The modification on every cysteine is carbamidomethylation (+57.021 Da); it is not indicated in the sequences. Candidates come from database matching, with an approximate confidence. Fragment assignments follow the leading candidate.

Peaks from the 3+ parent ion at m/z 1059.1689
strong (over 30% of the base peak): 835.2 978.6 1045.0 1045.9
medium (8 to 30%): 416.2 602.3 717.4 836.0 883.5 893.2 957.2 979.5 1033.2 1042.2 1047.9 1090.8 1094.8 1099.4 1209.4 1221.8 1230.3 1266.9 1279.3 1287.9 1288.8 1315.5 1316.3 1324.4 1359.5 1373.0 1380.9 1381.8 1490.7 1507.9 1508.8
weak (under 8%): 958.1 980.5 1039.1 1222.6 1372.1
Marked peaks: 602.3 y5; 717.4 y6 +D; 979.5 y8 +FD; 835.2 y14^2; 957.2 y16^2 +ED; 1324.4 y23^2; 978.6 y26^3 +ATI; 1507.9 b14; 1099.4 b20^2; 1230.3 b22^2 +FD; 1287.9 b23^2 +D; 1490.7 b14-17; 416.2 b4 or y3; 883.5 y15-18^2 or y23^3; 1380.9 y24^2 or b25^2; 980.5 y8 13C; 1508.8 b14 13C
Sequence: [Carbamyl]-AEATIPLVPGRDEDFVGRDDFDDADQLR (prob. 0.25)

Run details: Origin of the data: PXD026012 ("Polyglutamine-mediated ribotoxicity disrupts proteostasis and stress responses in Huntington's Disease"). The study covers Homo sapiens and Mus musculus. Polysome or detergent-resistant aggregate proteins precipitated with methanol-chloroform, reduced, alkylated and trypsin digested in urea. Peptides were separated by nanoLC on a C18 EASY-Spray column and analysed by data-dependent MS/MS on a Q Exactive Plus or Orbitrap Elite. Conditions of this sample: method: CID, ion trap MS/MS peak list (MaxQuant). Enzymatic digestion was performed using trypsin. MS2 resolution: low (0.5 m/z tolerance).